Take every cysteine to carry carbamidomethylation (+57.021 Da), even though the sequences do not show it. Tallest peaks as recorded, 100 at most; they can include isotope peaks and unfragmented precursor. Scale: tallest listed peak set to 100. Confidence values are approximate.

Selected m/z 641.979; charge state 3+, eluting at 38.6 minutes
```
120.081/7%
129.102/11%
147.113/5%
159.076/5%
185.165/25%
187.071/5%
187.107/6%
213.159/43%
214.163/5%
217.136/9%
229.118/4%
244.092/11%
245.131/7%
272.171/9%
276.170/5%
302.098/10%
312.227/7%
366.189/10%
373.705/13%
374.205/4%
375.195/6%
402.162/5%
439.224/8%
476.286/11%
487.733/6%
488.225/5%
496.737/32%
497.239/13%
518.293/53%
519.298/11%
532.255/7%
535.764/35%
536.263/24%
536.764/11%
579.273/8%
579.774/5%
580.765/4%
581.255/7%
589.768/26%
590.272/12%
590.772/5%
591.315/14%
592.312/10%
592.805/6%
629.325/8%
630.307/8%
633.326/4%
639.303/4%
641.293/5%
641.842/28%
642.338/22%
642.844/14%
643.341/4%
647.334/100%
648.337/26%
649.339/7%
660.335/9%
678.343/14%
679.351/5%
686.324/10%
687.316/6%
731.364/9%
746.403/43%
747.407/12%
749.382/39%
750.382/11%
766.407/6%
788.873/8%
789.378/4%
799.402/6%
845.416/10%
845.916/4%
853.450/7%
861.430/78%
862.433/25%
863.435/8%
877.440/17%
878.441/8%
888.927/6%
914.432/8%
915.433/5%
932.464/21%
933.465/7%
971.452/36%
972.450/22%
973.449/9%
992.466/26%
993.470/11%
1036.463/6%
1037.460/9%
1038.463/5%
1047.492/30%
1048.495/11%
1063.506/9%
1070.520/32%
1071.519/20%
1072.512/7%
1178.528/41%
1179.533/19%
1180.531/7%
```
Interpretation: KFSLDSAQDADVEGNSLK, probability 0.99
Calculated monoisotopic mass: 1922.9222 Da
Intensity explained: 65%
Protein match: Protocadherin gamma-B1 (PCDHGB1, Q9Y5G3)
Species: Homo sapiens
Observed mass: 1922.915 Da
Stretches of unproven order: K1-F2, S3-L4, G14-L17
Explained peaks: 120.081 -> F immonium, 129.102 -> y1-H2O, 147.113 -> y1, 159.076 -> int. SA, 187.071 -> int. DA, 229.118 -> int. LD, 244.092 -> int. QD, 276.170 -> b2, 302.098 -> int. DAD, 366.189 -> b7-H2O++, 373.705 -> y7++, 374.205 -> y7++ isotope, 375.195 -> b7++, 402.162 -> int. DSAQ, 439.224 -> b8++, 476.286 -> b4, 487.733 -> b9-H2O++, 488.225 -> b9-NH3++, 496.737 -> b9++, 497.239 -> b9++ isotope, 518.293 -> y5, 519.298 -> y5 isotope, 532.255 -> b10++, 579.273 -> y11-H2O++, 579.774 -> y11-H2O++ isotope, 580.765 -> b11-H2O++, 581.255 -> b11-NH3++, 589.768 -> b11++, 590.272 -> b11++ isotope, 590.772 -> b11++ 2nd isotope, 591.315 -> b5, 629.325 -> y6-H2O, 630.307 -> y6-NH3, 639.303 -> b12++, 647.334 -> y6, 648.337 -> y6 isotope, 649.339 -> y6 2nd isotope, 660.335 -> b6-H2O, 678.343 -> b6, 679.351 -> b6 isotope, 731.364 -> b7-H2O, 746.403 -> y7, 747.407 -> y7 isotope, 749.382 -> b7, 750.382 -> b7 isotope, 861.430 -> y8, 862.433 -> y8 isotope, 863.435 -> y8 2nd isotope, 877.440 -> b8, 878.441 -> b8 isotope, 932.464 -> y9, 933.465 -> y9 isotope, 992.466 -> b9, 993.470 -> b9 isotope, 1047.492 -> y10, 1048.495 -> y10 isotope, 1063.506 -> b10, 1178.528 -> b11, 1179.533 -> b11 isotope, 1180.531 -> b11 2nd isotope
Probable co-eluting peptide: VLVGDLNDNAPR (2+, m/z 641.84): 213.159 -> b2, 272.171 -> y2, 312.227 -> b3, 686.324 -> y6, 799.402 -> y7, 914.432 -> y8, 971.452 -> y9, 1070.520 -> y10

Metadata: The biological source of the sample is Homo sapiens. The data were collected using HCD fragmentation.